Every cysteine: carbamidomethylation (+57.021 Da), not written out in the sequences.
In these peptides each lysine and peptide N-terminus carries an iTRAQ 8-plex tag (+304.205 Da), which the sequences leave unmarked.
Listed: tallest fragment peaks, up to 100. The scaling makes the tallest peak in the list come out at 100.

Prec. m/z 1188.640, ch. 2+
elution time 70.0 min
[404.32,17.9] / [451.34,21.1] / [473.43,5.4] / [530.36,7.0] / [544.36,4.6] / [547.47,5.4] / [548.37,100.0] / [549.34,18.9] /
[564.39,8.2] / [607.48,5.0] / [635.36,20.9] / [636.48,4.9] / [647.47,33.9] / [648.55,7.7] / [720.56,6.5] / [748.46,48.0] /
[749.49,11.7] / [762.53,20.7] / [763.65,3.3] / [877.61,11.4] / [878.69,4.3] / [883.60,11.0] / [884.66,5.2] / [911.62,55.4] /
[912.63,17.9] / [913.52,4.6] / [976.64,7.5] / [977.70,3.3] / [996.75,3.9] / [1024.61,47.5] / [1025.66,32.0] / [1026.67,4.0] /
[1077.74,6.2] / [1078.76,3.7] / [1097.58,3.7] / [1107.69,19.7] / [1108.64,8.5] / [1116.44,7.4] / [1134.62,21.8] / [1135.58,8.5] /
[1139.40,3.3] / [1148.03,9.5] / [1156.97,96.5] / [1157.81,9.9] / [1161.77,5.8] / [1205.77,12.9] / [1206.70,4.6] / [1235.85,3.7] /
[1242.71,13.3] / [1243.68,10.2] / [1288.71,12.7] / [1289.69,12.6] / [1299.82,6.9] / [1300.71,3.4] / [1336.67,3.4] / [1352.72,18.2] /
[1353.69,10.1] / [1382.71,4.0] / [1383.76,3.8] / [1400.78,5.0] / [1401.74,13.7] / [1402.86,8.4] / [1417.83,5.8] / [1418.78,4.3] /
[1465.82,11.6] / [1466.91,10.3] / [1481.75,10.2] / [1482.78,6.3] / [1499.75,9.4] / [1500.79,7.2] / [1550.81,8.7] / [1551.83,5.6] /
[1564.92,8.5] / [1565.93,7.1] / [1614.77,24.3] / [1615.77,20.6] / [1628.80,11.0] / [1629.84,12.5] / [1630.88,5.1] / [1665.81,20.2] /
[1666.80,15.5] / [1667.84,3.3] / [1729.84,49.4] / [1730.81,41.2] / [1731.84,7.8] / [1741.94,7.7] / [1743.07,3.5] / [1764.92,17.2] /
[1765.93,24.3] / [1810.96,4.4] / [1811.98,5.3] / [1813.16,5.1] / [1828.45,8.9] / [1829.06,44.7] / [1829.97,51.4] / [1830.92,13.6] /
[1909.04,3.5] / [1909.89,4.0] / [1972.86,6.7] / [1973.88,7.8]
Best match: VCALYIM(ox)AGTVDDVPK
Confidence: high, 99%
Mods: oxidation on M7 | Monoisotopic mass: 2375.2690 Da | Matched intensity: 69% | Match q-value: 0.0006 | Neutral mass: 2375.265 Da
Marked peaks:
- b1, 404.32
- y1, 451.34
- y2-18, 530.36
- y2, 548.37
- y2 M+1, 549.34
- b2, 564.39
- a3, 607.48
- b3, 635.36
- b3 M+1, 636.48
- y3, 647.47
- y3 M+1, 648.55
- a4, 720.56
- b4, 748.46
- b4 M+1, 749.49
- y4, 762.53
- y4 M+1, 763.65
- y5, 877.61
- y5 M+1, 878.69
- a5, 883.60
- b5, 911.62
- b5 M+1, 912.63
- y6, 976.64
- y6 M+1, 977.70
- a6, 996.75
- b6, 1024.61
- b6 M+1, 1025.66
- y7, 1077.74
- y7 M+1, 1078.76
- y8, 1134.62
- y8 M+1, 1135.58
- y9, 1205.77
- y9 M+1, 1206.70
- b8, 1242.71
- b8 M+1, 1243.68
- b9, 1299.82
- b9 M+1, 1300.71
- y10, 1352.72
- y10 M+1, 1353.69
- b10-18, 1382.71
- b10, 1400.78
- y11, 1465.82
- y11 M+1, 1466.91
- b11-18, 1481.75
- b11-18 M+1, 1482.78
- b11, 1499.75
- b11 M+1, 1500.79
- b12, 1614.77
- b12 M+1, 1615.77
- y12, 1628.80
- y12 M+1, 1629.84
- b13, 1729.84
- b13 M+1, 1730.81
- y13, 1741.94
- y13 M+1, 1743.07
- b14-18, 1810.96
- b14-18 M+1, 1811.98
- b14, 1829.06
- b14 M+1, 1829.97

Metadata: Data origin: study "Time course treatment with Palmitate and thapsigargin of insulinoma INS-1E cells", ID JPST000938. In terms of species, the sample is from Rattus rattus. Conditions of this sample: material: INS-1E insulinoma cells; strain: INS-1E. The sample was digested using trypsin. Instrument used: LTQ Orbitrap Velos. Fragmentation used: CID. Fragment masses are of low resolution, good to about 0.5 m/z.